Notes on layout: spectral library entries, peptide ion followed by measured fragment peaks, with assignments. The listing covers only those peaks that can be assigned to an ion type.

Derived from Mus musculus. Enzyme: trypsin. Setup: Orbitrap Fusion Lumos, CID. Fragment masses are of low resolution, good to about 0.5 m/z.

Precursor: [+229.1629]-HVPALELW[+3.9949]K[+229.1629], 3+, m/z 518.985
mz[283.74]=5 y2^2+
mz[317.70]=12 b4^2+
mz[340.37]=20 y3^2+
mz[374.28]=18 b5^2+
mz[376.28]=40 y1
mz[377.32]=3 y1 iso1
mz[404.93]=5 y4^2+
mz[438.85]=100 b6^2+
mz[461.47]=7 y5^2+
mz[466.31]=12 b2
mz[467.22]=3 b2 iso1
mz[495.49]=58 b7^2+
mz[566.34]=52 y2
mz[567.39]=13 y2 iso1
mz[590.53]=41 b8^2+
mz[634.54]=73 b4
mz[635.38]=6 b4 iso1
mz[679.47]=22 y3
mz[680.44]=6 y3 iso1
mz[747.53]=9 b5
mz[748.49]=4 b5 iso1
mz[808.51]=8 y4
mz[876.54]=14 b6
mz[877.53]=4 b6 iso1
How sure: very likely

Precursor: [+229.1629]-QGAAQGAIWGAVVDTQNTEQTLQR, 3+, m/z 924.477
mz[407.39]=28 b7^2+
mz[517.32]=63 y4
mz[645.39]=43 y5
mz[670.63]=100 b12^2+
mz[756.52]=33 y6-H2O
mz[774.45]=36 y6
mz[828.29]=72 b15^2+
mz[875.47]=34 y7
mz[989.54]=57 y8
mz[990.58]=32 y8 iso1
mz[999.76]=63 b18^2+
mz[1094.58]=27 b9-H2O
mz[1095.65]=29 b9-NH3
mz[1112.63]=30 b9
mz[1178.90]=78 b21^2+ or y22^2+
mz[1240.70]=50 b11
mz[1241.70]=34 b11 iso1
mz[1333.72]=56 y11
mz[1334.80]=36 y11 iso1
mz[1339.81]=61 b12
mz[1340.75]=44 b12 iso1
mz[1432.77]=35 y12
mz[1433.77]=30 y12 iso1
mz[1438.86]=50 b13
mz[1439.88]=39 b13 iso1
How sure: near certain